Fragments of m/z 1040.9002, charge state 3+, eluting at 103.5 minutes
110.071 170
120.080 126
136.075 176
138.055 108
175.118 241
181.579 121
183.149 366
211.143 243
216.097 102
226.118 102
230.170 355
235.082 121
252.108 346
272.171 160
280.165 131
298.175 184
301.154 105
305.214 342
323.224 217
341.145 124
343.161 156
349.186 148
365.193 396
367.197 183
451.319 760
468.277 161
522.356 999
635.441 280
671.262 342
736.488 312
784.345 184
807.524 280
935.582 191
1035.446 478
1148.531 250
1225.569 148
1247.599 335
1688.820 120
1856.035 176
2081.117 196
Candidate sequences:
* NHLPQDSQDLVLGGDVPISSIQATIAK(+304.21) 0.90
Precursor mass error: +0.0 ppm
Bond coverage: 12 of 26
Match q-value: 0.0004
Measured neutral mass: 3119.679 Da
Order taken from the database: N1-H2, P4-D9, L12-V16, P17-I21
Assignments:
110.071 170 imm. H
120.080 126 ?
136.075 176 ?
138.055 108 ?
175.118 241 ?
181.579 121 ?
183.149 366 int(LP-CO)
211.143 243 int(LP)
216.097 102 int(SQ)
226.118 102 int(PQ)
230.170 355 ?
235.082 121 b2-NH3
252.108 346 b2
272.171 160 ?
280.165 131 int(PIS-H2O)
298.175 184 int(PIS)
301.154 105 ?
305.214 342 tag ion
323.224 217 ?
341.145 124 int(PQD)
343.161 156 int(LGGD)
349.186 148 ?
365.193 396 b3
367.197 183 ?
451.319 760 y1
468.277 161 ?
522.356 999 y2
635.441 280 y3
671.262 342 int(PQDSQD)
736.488 312 y4
784.345 184 ?
807.524 280 y5
935.582 191 y6
1035.446 478 b9
1148.531 250 b10
1225.569 148 ?
1247.599 335 b11
1688.820 120 b16
1856.035 176 ?
2081.117 196 ?

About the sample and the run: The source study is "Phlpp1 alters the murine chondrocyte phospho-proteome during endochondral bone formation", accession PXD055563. The sample comes from Mus musculus. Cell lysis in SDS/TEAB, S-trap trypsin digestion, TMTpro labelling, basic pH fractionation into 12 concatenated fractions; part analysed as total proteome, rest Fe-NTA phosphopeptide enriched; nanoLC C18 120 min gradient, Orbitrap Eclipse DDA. The sample: material: chondrocytes; extract: total protein (unenriched); fraction: 01. Digestion: trypsin.